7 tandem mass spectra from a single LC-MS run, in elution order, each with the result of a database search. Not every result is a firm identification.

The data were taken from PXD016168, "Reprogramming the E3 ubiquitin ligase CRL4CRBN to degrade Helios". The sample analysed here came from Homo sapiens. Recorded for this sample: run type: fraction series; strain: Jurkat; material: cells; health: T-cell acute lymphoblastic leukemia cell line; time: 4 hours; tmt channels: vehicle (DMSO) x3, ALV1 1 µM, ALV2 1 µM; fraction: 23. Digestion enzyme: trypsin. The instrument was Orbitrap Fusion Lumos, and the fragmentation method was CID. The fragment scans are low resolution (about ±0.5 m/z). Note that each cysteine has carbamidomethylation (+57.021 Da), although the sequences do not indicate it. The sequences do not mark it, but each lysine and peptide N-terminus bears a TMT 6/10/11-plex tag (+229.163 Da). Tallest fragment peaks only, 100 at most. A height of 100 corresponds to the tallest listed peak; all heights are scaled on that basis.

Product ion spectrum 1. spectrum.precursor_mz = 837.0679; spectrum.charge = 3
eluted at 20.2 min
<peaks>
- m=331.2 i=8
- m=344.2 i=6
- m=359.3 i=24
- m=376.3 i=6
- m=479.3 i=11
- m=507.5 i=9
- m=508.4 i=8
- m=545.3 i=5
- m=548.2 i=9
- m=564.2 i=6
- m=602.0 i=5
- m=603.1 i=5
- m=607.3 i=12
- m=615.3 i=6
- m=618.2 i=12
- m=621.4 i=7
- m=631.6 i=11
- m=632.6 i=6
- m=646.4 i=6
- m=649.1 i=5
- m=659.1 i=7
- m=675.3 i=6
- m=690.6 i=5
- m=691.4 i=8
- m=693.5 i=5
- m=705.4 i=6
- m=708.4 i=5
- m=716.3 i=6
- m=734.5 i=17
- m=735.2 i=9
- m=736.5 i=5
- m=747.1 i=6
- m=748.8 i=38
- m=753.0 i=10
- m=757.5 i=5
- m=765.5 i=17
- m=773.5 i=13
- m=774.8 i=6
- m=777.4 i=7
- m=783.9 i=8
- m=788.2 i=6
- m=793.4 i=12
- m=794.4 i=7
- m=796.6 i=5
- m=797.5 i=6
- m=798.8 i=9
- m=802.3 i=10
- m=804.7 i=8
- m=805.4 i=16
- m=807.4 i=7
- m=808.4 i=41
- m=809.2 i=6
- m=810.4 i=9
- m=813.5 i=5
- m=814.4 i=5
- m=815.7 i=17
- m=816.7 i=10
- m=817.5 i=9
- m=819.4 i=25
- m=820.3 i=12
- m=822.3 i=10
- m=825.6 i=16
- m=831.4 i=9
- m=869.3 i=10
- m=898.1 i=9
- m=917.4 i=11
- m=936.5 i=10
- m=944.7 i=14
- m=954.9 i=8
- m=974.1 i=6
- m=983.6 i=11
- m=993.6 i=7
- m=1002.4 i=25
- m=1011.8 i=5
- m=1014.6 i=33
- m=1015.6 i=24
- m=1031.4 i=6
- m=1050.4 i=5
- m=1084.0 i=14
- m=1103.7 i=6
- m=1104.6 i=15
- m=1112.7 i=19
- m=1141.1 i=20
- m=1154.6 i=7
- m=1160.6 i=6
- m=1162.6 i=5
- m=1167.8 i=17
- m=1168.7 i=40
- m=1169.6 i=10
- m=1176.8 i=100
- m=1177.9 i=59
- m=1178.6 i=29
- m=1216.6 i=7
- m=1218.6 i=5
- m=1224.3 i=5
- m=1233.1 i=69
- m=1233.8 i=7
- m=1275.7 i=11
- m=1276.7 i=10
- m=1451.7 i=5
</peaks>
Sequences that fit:
1. GGYGGGGSGGGGR(me2)GGFPSGGGGGGGQQR [0.90]
Modified residues: dimethylation on R13
Share of listed intensity explained: 21%
Order taken from the database: G1-G2, Y3-G4, G15-F16, S18-G19, G25-R28
Labelled peaks:
545.3  y5
716.3  y8
773.5  y9
917.4  y11
1014.6  y12
1218.6  y14
1275.7  y15
344.2  b2
564.2  b4
621.4  b5
735.2  b7
822.3  b8
1050.4  b12
646.4  b14++
748.8  b16++
869.3  b19++
954.9  b22++
1011.8  b24++
1216.6  b13-H2O
479.3  a3
1002.4  y25++ or b24-H2O++
1015.6  y12 M+1
1276.7  y15 M+1

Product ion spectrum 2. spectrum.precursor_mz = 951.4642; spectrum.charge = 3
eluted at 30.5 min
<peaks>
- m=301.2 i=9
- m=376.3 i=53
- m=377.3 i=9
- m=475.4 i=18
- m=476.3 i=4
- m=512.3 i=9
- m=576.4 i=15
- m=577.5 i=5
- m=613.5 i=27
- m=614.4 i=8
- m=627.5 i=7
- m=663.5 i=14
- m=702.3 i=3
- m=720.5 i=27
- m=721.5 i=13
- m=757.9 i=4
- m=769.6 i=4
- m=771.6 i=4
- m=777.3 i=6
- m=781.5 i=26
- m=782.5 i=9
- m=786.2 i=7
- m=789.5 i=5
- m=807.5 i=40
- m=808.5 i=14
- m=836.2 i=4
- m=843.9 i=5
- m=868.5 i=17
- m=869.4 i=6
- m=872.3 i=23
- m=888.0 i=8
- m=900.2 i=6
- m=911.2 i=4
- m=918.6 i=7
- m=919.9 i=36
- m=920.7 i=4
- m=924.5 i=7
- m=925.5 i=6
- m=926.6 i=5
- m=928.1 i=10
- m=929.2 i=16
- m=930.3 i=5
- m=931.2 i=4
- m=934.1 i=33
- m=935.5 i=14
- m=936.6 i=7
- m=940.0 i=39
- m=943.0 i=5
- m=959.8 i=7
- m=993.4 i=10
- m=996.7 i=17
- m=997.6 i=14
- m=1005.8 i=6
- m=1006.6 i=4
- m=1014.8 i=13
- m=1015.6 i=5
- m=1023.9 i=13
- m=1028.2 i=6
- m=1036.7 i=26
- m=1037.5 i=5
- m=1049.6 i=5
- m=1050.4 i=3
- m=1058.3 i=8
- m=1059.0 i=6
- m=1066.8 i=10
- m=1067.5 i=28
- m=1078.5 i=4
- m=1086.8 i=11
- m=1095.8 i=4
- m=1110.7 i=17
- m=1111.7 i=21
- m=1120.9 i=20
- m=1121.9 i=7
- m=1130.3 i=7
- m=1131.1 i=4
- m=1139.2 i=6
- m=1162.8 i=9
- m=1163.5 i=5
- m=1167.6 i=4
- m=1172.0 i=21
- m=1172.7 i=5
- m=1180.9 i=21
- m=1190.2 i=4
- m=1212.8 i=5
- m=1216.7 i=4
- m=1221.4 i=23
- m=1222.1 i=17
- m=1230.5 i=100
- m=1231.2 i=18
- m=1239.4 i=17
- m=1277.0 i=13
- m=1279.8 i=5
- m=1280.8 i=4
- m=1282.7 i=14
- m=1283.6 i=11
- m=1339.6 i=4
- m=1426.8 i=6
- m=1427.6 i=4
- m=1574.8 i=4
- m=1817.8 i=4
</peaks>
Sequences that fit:
1. APNTPASGANGDGSM(ox)S(fo)QTQSGSTVK [0.80]
Labelled peaks:
376.3  y1
475.4  y2
576.4  y3
663.5  y4
720.5  y5
807.5  y6
935.5  y7
1279.8  y10
872.3  y15++
929.2  y16++
993.4  y18++
1120.9  y21++
1277.0  y24++
301.2  b1
512.3  b3
613.5  b4
781.5  b6
868.5  b7
996.7  b9
1110.7  b10
1167.6  b11
1282.7  b12
1339.6  b13
1023.9  b19++
1066.8  b20++
1095.8  b21++
1139.2  b22++
1239.4  b24++
789.5  y6-H2O
918.6  y7-NH3
919.9  y16-H2O++
1111.7  y21-H2O++
1086.8  b21-H2O++
1230.5  b24-H2O++
1036.7  y8 or y19++
377.3  y1 M+1
476.3  y2 M+1
577.5  y3 M+1
614.4  b4 M+1
721.5  y5 M+1
782.5  b6 M+1
808.5  y6 M+1
869.4  b7 M+1
936.6  y7 M+1
1280.8  y10 M+1
1283.6  b12 M+1

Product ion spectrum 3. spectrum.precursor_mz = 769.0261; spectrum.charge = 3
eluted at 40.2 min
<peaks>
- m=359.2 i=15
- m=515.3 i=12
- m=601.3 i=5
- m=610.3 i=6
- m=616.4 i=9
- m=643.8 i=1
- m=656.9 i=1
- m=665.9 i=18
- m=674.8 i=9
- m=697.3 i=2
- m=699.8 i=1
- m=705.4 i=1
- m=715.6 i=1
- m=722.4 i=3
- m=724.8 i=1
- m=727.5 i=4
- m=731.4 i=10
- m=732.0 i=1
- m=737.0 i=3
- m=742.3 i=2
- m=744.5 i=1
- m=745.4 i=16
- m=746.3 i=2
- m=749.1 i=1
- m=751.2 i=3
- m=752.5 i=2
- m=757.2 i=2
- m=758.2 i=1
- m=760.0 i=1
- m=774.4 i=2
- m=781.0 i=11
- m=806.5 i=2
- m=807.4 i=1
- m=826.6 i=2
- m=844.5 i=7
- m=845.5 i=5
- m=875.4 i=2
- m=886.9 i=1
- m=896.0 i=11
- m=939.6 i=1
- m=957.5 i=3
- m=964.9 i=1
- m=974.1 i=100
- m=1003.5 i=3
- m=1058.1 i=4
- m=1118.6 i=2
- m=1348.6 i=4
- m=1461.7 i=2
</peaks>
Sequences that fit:
1. DGEDQTQDTELVETRPAGD [0.99]
Modified residues: only the fixed ones
Share of listed intensity explained: 87%
Cleavage: one end was not made by the enzyme
Order taken from the database: D1-Q5, P16-A17, G18-D19
Labelled peaks:
359.2  y4
515.3  y5
616.4  y6
745.4  y7
844.5  y8
957.5  y9
774.4  b5
875.4  b6
1003.5  b7
1118.6  b8
610.3  b9++
1348.6  b10
674.8  b10++
1461.7  b11
731.4  b11++
781.0  b12++
896.0  b14++
974.1  b15++
1058.1  b17++
727.5  y7-H2O
601.3  b9-H2O++
665.9  b10-H2O++
722.4  b11-H2O++
746.3  y7 M+1

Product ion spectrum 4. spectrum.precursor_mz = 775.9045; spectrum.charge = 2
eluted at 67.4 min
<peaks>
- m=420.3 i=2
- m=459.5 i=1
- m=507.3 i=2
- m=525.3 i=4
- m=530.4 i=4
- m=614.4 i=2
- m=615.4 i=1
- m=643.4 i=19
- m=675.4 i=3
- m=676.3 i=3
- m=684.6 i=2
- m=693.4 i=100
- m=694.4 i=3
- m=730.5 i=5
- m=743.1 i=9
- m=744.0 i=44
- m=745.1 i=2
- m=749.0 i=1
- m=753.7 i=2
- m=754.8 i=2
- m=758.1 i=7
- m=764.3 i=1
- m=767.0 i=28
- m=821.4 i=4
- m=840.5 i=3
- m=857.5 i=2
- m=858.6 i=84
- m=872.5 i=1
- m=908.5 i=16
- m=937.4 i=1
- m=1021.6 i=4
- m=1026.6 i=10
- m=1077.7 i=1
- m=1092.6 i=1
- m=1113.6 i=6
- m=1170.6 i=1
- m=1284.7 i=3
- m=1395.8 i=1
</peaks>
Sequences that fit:
1. QTAISQPASGNTF [0.99]
Modified residues: only the fixed ones
Share of listed intensity explained: 78%
Cleavage: one end was not made by the enzyme
Order taken from the database: Q1-A3, P7-A8, G10-N11, T12-F13
Labelled peaks:
525.3  y5
693.4  y7
821.4  y8
908.5  y9
1021.6  y10
530.4  b3
643.4  b4
730.5  b5
858.6  b6
1026.6  b8
1113.6  b9
1284.7  b11
420.3  y4-H2O
507.3  y5-H2O
675.4  y7-H2O
840.5  b6-H2O
767.0  precursor-H2O++
694.4  y7 M+1

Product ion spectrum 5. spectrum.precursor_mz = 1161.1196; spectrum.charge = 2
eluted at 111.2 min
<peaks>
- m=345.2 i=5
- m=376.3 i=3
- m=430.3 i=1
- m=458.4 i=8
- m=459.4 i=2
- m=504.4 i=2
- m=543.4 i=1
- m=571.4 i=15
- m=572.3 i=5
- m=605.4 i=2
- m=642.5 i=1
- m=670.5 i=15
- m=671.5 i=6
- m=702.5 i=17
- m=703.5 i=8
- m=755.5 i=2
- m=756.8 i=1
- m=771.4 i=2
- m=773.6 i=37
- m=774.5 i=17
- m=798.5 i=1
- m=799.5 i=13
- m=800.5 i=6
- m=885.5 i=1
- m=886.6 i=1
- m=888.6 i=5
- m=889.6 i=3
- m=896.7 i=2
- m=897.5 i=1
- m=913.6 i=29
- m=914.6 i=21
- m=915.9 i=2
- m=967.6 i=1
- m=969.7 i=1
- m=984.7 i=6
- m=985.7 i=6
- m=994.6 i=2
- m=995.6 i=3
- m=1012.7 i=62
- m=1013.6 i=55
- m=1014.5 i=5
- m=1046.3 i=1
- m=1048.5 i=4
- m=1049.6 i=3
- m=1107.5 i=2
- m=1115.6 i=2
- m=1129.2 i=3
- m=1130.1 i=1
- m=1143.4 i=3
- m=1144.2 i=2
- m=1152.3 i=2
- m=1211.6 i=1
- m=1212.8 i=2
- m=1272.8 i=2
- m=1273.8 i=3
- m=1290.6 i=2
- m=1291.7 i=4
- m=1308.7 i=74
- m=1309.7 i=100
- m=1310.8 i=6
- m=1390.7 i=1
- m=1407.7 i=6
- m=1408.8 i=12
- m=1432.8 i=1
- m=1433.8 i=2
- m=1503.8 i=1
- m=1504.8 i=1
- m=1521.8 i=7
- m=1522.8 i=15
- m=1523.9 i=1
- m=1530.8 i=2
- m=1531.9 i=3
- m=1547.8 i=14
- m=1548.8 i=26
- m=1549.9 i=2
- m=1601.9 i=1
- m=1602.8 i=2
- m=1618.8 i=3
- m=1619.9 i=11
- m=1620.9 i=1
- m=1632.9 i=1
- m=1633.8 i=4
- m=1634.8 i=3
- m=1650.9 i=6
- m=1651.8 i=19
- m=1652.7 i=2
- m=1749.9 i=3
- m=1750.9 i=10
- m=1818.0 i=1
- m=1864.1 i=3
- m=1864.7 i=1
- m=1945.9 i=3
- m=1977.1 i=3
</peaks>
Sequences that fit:
1. DLLVENVPYCDAPTQK as its M+1 isotope [0.75]
2. DLLVEN(deam)VPYCDAPTQK [0.20]
Labelled peaks for the leading candidate:
376.3  y1
504.4  y2
605.4  y3
702.5  y4
773.6  y5
888.6  y6
1048.5  y7
1308.7  y9
1407.7  y10
1521.8  y11
1650.9  y12
1749.9  y13
345.2  b1
458.4  b2
571.4  b3
670.5  b4
799.5  b5
913.6  b6
1012.7  b7
1272.8  b9
1432.8  b10
1547.8  b11
1618.8  b12
1290.6  y9-H2O
1291.7  y9-NH3
1633.8  y12-NH3
995.6  b7-NH3
1530.8  b11-NH3
984.7  a7
459.4  b2 M+1
572.3  b3 M+1
671.5  b4 M+1
703.5  y4 M+1
774.5  y5 M+1
800.5  b5 M+1
889.6  y6 M+1
914.6  b6 M+1
1049.6  y7 M+1
1531.9  b11-NH3 M+1
1634.8  y12-NH3 M+1

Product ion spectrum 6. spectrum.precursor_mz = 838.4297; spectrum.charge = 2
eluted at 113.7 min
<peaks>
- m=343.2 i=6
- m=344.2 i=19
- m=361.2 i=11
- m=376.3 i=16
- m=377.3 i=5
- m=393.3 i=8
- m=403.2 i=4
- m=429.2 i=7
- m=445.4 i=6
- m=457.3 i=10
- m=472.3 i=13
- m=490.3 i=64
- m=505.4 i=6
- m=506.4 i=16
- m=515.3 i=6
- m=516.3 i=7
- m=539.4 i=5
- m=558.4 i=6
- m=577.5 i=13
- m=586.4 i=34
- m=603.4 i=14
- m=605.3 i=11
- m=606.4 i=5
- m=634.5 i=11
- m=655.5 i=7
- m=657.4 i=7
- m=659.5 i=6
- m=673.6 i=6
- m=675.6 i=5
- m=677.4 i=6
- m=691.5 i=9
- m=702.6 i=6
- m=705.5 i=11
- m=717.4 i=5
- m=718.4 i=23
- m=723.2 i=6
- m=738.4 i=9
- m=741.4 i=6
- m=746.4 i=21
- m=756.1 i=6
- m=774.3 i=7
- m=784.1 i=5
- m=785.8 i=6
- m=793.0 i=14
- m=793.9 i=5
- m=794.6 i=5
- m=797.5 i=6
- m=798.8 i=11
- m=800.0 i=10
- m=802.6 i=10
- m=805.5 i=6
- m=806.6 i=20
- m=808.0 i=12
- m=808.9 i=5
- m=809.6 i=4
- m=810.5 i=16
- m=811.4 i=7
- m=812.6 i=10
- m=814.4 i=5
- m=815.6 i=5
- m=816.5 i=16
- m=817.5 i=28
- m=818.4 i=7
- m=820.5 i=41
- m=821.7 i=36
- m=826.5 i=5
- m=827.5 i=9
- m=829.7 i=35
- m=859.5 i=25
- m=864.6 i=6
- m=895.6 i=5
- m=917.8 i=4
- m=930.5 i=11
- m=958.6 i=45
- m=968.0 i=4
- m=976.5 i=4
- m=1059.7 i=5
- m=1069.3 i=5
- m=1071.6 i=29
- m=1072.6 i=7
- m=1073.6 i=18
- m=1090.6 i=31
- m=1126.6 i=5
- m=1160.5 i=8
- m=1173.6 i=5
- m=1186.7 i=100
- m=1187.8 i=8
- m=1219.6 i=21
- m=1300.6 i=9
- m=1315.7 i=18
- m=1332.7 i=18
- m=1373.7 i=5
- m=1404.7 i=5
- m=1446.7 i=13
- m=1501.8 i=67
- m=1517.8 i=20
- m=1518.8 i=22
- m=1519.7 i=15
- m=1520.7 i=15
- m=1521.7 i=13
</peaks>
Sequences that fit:
1. NLQ(deam)CLVIDEADR [0.99]
Modified residues: deamidation on Q3
Share of listed intensity explained: 50%
Order taken from the database: A10-D11
Labelled peaks:
361.2  y3
490.3  y4
605.3  y5
718.4  y6
817.5  y7
930.5  y8
1090.6  y9
1219.6  y10
1332.7  y11
344.2  b1
457.3  b2
586.4  b3
746.4  b4
859.5  b5
958.6  b6
1071.6  b7
1186.7  b8
1315.7  b9
1501.8  b11
343.2  y3-H2O
472.3  y4-H2O
1073.6  y9-NH3
558.4  a3
829.7  precursor-H2O++
606.4  y5 M+1
818.4  y7 M+1
1187.8  b8 M+1

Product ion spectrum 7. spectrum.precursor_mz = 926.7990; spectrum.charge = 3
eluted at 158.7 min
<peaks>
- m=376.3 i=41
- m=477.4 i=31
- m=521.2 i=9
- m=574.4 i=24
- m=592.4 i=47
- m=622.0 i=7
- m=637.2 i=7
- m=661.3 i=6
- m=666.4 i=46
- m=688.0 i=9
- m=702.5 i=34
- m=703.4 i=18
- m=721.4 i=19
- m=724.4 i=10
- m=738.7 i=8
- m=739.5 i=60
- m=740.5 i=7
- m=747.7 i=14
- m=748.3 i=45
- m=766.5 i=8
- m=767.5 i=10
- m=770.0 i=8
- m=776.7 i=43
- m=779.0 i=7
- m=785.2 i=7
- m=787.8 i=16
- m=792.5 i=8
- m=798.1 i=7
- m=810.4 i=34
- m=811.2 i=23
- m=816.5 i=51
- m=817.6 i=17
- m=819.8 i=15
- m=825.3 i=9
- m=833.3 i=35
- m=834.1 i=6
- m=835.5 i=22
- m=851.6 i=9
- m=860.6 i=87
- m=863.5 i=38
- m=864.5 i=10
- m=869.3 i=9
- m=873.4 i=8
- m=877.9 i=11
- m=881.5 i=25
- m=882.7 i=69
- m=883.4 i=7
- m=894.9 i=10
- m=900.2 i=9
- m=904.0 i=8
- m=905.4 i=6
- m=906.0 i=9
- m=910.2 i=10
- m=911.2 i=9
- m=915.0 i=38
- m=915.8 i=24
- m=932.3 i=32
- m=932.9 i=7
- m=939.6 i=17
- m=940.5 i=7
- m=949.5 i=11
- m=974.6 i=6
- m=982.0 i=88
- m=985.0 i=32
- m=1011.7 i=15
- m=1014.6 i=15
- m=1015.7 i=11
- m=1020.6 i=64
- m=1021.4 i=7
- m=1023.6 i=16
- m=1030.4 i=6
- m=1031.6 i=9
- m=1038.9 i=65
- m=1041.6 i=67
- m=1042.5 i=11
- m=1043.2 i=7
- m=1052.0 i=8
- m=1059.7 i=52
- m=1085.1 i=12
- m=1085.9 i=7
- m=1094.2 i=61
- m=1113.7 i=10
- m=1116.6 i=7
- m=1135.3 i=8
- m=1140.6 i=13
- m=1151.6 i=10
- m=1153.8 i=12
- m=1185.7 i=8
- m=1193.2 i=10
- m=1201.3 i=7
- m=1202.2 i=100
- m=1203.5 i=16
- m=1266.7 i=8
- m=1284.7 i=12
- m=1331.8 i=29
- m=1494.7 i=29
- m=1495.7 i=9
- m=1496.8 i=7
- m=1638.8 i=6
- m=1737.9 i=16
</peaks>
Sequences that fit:
1. YQNLSPVGS(fo)GAYGSVCAAFDTK [0.40]
2. YQNLS(fo)PVGSGAYGSVCAAFDTK [0.30]
Labelled peaks for the leading candidate:
376.3  y1
477.4  y2
592.4  y3
739.5  y4
810.4  y5
881.5  y6
1041.6  y7
1140.6  y8
1284.7  y10
724.4  y11++
835.5  b5
1031.6  b7
1203.5  b9
1331.8  b11
666.4  b11++
1494.7  b12
776.7  b13++
1638.8  b14
819.8  b14++
1737.9  b15
869.3  b15++
949.5  b16++
985.0  b17++
1020.6  b18++
1094.2  b19++
1151.6  b20++
1202.2  b21++
574.4  y3-H2O
721.4  y4-H2O
792.5  y5-H2O
1266.7  y10-H2O
1014.6  b7-NH3
767.5  b13-H2O++
860.6  b15-H2O++
1011.7  b18-H2O++
1085.1  b19-H2O++
521.2  b2 or y7++
748.3  b4 or b12++
740.5  y4 M+1
1015.7  b7-NH3 M+1
1042.5  y7 M+1
1495.7  b12 M+1